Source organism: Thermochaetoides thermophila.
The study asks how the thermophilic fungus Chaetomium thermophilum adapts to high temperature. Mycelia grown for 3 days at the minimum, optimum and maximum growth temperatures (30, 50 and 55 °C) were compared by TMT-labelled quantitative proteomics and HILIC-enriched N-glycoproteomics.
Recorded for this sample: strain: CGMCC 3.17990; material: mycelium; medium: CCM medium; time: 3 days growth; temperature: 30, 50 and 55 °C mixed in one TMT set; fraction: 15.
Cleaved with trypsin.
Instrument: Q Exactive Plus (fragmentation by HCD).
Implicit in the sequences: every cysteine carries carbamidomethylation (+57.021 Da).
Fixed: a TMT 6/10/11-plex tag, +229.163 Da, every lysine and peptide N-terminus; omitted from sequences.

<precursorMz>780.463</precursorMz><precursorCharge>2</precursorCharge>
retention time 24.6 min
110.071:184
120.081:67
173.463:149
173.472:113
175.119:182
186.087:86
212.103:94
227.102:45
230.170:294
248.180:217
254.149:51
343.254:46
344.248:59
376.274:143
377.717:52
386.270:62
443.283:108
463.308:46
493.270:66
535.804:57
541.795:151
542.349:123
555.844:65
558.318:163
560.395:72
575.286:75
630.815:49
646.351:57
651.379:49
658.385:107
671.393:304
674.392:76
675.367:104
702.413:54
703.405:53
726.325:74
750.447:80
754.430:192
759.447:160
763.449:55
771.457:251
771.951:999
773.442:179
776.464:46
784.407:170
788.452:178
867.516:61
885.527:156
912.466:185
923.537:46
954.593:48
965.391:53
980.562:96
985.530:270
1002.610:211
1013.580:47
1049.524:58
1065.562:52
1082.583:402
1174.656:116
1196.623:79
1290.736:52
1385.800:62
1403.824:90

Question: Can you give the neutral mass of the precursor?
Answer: Using (m/z − 1.00728) × 2, the mass is 1558.911 Da.

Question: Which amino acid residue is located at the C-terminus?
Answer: Arginine, written R.

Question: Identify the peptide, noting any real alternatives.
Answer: RGDIIGIVGFAGR - high, 99%

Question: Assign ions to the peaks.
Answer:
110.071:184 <none>
120.081:67 <immonium F>
173.463:149 <none>
173.472:113 <none>
175.119:182 <y(1)>
186.087:86 <none>
212.103:94 <none>
227.102:45 <none>
230.170:294 <intact tag>
248.180:217 <none>
254.149:51 <none>
343.254:46 <none>
344.248:59 <none>
376.274:143 <none>
377.717:52 <none>
386.270:62 <b(1)>
443.283:108 <none>
463.308:46 <none>
493.270:66 <none>
535.804:57 <none>
541.795:151 <none>
542.349:123 <none>
555.844:65 <b(9) 2+>
558.318:163 <b(3)>
560.395:72 <none>
575.286:75 <none>
630.815:49 <none>
646.351:57 <none>
651.379:49 <none>
658.385:107 <none>
671.393:304 <none>
674.392:76 <none>
675.367:104 <none>
702.413:54 <none>
703.405:53 <none>
726.325:74 <none>
750.447:80 <none>
754.430:192 <none>
759.447:160 <none>
763.449:55 <none>
771.457:251 <prec-H2O 2+>
771.951:999 <prec-NH3 2+>
773.442:179 <none>
776.464:46 <none>
784.407:170 <none>
788.452:178 <none>
867.516:61 <none>
885.527:156 <none>
912.466:185 <none>
923.537:46 <none>
954.593:48 <b(7)>
965.391:53 <none>
980.562:96 <none>
985.530:270 <none>
1002.610:211 <y(10)>
1013.580:47 <none>
1049.524:58 <none>
1065.562:52 <none>
1082.583:402 <none>
1174.656:116 <y(12)>
1196.623:79 <none>
1290.736:52 <none>
1385.800:62 <b(12)>
1403.824:90 <none>
Probable co-eluting peptide: GGVVETIQGANPPELTAAVER (3+), giving 443.283 -> b(3) | 542.349 -> b(4) | 646.351 -> y(6) | 671.393 -> b(5) | 885.527 -> b(7) | 985.530 -> y(9) | 1013.580 -> b(8) | 1082.583 -> y(10) | 1196.623 -> y(11)